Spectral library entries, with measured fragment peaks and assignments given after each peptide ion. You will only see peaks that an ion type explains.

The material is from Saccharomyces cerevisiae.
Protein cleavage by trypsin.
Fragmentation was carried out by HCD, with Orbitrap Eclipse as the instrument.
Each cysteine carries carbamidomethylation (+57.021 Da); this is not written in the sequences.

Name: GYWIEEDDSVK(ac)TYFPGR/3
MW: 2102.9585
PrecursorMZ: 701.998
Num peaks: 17
159.092 89 immonium W
175.119 25 y1
193.098 19 a2
217.083 7 internal-ED-CO
245.078 7 internal-ED
312.168 14 y3-NH3
329.194 62 y3
407.172 39 b3
455.744 11 y7(2+)
476.263 57 y4
520.256 7 b4
639.326 57 y5
740.374 100 y6
892.468 12 y7-H2O
910.479 67 y7
1009.546 11 y8
1096.579 9 y9
Chance of being right: 0.99